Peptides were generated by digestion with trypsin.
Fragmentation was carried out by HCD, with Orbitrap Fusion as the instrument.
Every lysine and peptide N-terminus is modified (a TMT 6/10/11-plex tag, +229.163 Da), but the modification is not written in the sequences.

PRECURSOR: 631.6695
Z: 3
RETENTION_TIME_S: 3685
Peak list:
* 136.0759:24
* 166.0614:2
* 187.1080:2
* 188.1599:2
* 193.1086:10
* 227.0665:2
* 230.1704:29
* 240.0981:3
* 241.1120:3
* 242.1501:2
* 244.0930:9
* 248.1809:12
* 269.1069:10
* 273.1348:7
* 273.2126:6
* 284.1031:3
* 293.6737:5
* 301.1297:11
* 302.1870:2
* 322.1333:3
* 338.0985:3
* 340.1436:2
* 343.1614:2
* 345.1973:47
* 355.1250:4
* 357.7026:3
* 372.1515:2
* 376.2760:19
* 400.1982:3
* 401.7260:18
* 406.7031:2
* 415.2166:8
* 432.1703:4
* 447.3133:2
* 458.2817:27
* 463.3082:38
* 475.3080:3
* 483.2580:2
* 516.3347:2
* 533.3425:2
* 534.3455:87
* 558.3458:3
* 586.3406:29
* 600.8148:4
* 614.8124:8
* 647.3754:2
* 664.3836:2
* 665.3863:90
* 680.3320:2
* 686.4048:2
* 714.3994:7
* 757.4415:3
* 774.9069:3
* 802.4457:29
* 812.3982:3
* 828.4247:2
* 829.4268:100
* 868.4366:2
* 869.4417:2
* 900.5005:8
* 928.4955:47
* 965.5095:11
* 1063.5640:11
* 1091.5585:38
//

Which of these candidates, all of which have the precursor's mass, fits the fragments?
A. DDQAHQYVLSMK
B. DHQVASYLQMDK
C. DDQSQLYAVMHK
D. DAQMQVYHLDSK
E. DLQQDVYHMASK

Candidate E, DLQQDVYHMASK. Per candidate, the matched b and y ions number 3 for A, 3 for B, 3 for C, 4 for D and 18 for E.

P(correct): 0.99
Annotated peaks: 829.43 b5 | 665.39 y4 | 534.35 y3 | 928.50 b6 | 345.20 b1 | 1091.56 b7 | 463.31 y2 | 802.45 y5 | 586.34 b3 | 230.17 intact tag | 458.28 b2 | 136.08 immonium Y | 376.28 y1 | 401.73 y5++ | 965.51 y6 | 1063.56 a7 | 301.13 internal YH | 269.11 internal HM | 244.09 internal QD | 614.81 b8++ | 900.50 a6 | 714.40 b4 | 273.13 internal YH-CO | 432.17 internal YHM | 774.91 y11++ | 400.20 internal VYH | 812.40 b5-NH3 | 241.11 internal HM-CO | 558.35 a3 | 483.26 y6++ | 372.15 internal QQD | 516.33 y3-H2O | 686.40 a4 | 680.33 b9++ | 647.38 y4-H2O | 242.15 internal LQ | 340.14 internal HMA | 343.16 internal QDV